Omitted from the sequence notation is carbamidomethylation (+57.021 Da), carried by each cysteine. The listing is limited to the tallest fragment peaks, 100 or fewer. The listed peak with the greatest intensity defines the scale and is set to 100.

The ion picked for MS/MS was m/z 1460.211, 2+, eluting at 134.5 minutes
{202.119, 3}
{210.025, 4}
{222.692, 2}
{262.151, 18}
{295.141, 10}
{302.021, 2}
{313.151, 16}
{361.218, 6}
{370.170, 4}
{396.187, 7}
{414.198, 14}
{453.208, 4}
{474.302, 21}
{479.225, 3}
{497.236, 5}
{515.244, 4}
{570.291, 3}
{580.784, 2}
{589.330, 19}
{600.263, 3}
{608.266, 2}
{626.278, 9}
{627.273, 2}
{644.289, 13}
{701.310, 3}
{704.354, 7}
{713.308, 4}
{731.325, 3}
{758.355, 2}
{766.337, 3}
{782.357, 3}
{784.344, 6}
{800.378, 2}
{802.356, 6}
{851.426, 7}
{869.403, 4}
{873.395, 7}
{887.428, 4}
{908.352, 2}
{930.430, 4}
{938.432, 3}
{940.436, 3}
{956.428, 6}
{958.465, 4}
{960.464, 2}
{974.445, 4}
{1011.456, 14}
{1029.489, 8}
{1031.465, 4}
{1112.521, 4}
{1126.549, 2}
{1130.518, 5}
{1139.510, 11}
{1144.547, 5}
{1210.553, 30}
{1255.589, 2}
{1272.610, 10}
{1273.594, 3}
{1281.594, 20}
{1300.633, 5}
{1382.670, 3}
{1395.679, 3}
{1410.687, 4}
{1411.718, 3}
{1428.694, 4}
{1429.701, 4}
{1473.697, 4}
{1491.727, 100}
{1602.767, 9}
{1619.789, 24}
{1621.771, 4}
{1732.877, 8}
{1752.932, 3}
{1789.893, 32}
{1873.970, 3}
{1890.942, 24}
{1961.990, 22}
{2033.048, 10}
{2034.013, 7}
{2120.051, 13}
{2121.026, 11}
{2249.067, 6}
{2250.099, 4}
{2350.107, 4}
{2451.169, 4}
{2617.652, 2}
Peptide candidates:
1. GVPSQTTESAATGLQPLAAQCFDDLVSR (confident)
Modified residues: only the fixed ones | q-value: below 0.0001 | Protein: SET domain-containing protein (LtaPh_0914400, A0A640K9U0) | Residues: 84-111 | Species: Leishmania tarentolae | Precursor neutral mass: 2918.407 Da | Order not shown by the fragments: G1-Q5, P16-L17, S27-R28
Peak labels: 262.151 y2, 295.141 internal-PSQ-H2O, 313.151 internal-PSQ, 361.218 y3, 414.198 internal-PSQT, 474.302 y4, 515.244 internal-PSQTT, 570.291 b6, 589.330 y5, 644.289 internal-PSQTTE, 704.354 y6, 782.357 b8-H2O, 800.378 b8, 851.426 y7, 869.403 b9-H2O, 940.436 b10-H2O, 958.465 b10, 1011.456 y8, 1029.489 b11, 1112.521 b12-H2O, 1130.518 b12, 1139.510 y9, 1210.553 y10, 1281.594 y11, 1300.633 b14, 1410.687 b15-H2O, 1428.694 b15, 1429.701 b15 isotope, 1473.697 y13-H2O, 1491.727 y13, 1602.767 y14-NH3, 1619.789 y14, 1732.877 y15, 1789.893 y16, 1890.942 y17, 1961.990 y18, 2033.048 y19, 2120.051 y20, 2249.067 y21, 2350.107 y22, 2451.169 y23

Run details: Species in the dataset: Leishmania tarentolae and Trypanosoma cruzi cruzi. For digestion, trypsin was used. Note that the data were acquired on Q Exactive with HCD fragmentation.